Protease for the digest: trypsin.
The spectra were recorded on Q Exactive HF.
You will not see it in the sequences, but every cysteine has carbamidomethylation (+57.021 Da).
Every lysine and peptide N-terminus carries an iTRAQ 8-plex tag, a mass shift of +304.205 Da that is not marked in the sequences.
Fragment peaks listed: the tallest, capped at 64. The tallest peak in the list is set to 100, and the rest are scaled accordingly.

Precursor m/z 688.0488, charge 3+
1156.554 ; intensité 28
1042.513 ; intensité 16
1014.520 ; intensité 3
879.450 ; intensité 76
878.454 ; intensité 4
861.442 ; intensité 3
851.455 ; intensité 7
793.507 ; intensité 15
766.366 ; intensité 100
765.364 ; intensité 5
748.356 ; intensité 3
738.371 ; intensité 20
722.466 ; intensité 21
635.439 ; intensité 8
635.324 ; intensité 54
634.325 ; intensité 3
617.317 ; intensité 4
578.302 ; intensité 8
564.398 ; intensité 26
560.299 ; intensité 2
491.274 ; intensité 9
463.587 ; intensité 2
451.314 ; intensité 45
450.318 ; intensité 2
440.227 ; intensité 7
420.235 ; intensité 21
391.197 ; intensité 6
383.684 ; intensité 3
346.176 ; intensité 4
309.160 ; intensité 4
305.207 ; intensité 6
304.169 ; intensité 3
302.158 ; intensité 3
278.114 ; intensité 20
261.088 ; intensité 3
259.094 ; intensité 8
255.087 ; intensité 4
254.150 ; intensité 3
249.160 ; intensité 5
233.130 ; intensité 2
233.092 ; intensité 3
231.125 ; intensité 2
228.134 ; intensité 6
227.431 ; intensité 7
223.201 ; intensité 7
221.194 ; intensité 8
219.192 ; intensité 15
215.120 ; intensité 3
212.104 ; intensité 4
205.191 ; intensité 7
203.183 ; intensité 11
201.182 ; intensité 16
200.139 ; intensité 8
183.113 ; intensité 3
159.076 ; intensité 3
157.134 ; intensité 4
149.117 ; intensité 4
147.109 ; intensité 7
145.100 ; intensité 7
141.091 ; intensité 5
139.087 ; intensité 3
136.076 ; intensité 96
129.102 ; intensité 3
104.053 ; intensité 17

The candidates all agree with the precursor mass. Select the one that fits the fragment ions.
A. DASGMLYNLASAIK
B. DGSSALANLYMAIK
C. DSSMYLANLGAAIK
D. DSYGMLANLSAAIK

A, DASGMLYNLASAIK. b and y ions that find a matching peak: 13 for A, 4 for B, 4 for C and 7 for D.

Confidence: 99%
Identified fragments: imm M 104.05; imm Y 136.08; int(AS) 159.08; int(NL-CO) 200.14; int(NL) 228.13; int(YN) 278.11; int(LYN) 391.20; b1+ 420.24; y1+ 451.31; b2+ 491.27; b3-H2O+ 560.30; y2+ 564.40; b3+ 578.30; b4-H2O+ 617.32; b4+ 635.32; y3+ 635.44; y4+ 722.47; a5+ 738.37; b5-H2O+ 748.36; b5+ 766.37; y5+ 793.51; a6+ 851.46; b6-H2O+ 861.44; b6+ 879.45; a7+ 1014.52; b7+ 1042.51; b8+ 1156.55